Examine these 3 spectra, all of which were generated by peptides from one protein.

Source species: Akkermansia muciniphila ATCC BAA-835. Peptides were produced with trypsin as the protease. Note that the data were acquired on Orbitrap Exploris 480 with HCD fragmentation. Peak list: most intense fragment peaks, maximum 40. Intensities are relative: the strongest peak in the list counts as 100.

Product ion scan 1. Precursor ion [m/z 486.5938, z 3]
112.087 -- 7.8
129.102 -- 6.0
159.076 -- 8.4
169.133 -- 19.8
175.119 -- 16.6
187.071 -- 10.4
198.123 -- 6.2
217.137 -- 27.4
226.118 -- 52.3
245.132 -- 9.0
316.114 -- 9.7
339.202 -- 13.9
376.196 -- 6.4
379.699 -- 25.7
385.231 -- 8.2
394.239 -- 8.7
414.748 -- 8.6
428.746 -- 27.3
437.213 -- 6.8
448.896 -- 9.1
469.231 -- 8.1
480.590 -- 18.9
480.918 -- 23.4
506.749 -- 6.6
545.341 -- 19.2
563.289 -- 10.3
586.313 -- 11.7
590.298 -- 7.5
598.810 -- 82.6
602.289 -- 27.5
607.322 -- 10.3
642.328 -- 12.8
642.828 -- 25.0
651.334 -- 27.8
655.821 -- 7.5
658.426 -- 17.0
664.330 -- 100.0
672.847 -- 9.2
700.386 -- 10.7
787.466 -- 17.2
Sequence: IMALRDRPESNR, probability 0.99
Fragment matches: y1 = 175.119, y3 = 376.196, y5 = 602.289, y6^2 = 379.699, y7^2 = 437.213, y10^2 = 607.322, y11^2 = 672.847, y11^3 = 448.896, b2 = 245.132, b6 = 700.386, b7^2 = 428.746, b11^2 = 642.328, y8-NH3^2 = 506.749, y9-NH3^2 = 563.289, y10-NH3^2 = 598.810, y11-NH3^2 = 664.330, a2 = 217.137, prec-H2O^3 = 480.590, prec-NH3^3 = 480.918, imm. R-NH3 = 112.087

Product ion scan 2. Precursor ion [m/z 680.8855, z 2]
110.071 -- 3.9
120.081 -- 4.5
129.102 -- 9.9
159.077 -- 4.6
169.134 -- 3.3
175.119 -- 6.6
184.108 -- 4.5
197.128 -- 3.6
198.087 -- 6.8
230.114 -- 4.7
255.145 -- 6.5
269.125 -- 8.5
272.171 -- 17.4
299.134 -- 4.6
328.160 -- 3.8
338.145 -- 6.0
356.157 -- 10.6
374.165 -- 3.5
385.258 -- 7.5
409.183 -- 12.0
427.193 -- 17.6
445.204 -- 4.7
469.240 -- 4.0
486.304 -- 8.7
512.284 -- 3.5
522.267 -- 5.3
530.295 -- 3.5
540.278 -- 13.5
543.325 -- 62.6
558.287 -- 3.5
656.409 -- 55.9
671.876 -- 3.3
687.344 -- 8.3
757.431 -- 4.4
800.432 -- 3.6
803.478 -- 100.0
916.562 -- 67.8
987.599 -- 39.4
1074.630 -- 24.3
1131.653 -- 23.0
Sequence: AGTGSALFLGTLPR, probability 0.99
Fragment matches: y1 = 175.119, y2 = 272.171, y3 = 385.258, y4 = 486.304, y5 = 543.325, y6 = 656.409, y7 = 803.478, y8 = 916.562, y9 = 987.599, y10 = 1074.630, y11 = 1131.653, b3 = 230.114, b5 = 374.165, b6 = 445.204, b7 = 558.287, y2-NH3 = 255.145, b4-H2O = 269.125, b5-H2O = 356.157, b6-H2O = 427.193, b7-H2O = 540.278, b8-H2O = 687.344, b9-H2O = 800.432, a7 = 530.295, prec-H2O^2 = 671.876, int(GT) = 159.077, imm. F = 120.081

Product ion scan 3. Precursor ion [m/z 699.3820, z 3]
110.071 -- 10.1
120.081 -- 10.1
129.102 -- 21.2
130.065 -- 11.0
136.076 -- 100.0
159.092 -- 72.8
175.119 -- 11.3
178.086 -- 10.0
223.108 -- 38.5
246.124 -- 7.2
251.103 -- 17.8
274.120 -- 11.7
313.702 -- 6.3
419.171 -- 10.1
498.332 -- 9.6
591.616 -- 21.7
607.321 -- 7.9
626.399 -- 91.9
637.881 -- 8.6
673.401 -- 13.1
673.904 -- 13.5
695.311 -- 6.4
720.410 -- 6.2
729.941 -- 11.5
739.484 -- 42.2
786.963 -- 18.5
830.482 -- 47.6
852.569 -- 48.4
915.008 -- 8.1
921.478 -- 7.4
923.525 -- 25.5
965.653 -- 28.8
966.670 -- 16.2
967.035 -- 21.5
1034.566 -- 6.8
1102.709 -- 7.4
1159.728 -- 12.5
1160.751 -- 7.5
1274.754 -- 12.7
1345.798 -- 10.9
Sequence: YSWSNLADGHLLLPLLQR, probability 0.99
Fragment matches: y1 = 175.119, y5 = 626.399, y5^2 = 313.702, y6 = 739.484, y7 = 852.569, y8 = 965.653, y9 = 1102.709, y10 = 1159.728, y11 = 1274.754, y11^2 = 637.881, y12 = 1345.798, y12^2 = 673.401, y13^2 = 729.941, y14^2 = 786.963, y15^2 = 830.482, y16^2 = 923.525, y17^2 = 967.035, b2 = 251.103, y16-NH3^2 = 915.008, b3-H2O = 419.171, a2 = 223.108, int(SW-CO) = 246.124, int(SW) = 274.120, imm. H = 110.071, imm. Y = 136.076, imm. W = 159.092, y12^2 13C = 673.904

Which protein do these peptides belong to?
Conserved hypothetical membrane protein (Amuc_0135, B2ULT5).

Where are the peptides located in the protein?
IMALRDRPESNR (223-234), AGTGSALFLGTLPR (492-505), YSWSNLADGHLLLPLLQR (506-523).

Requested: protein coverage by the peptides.
7% of the protein: 44 of 660 residues.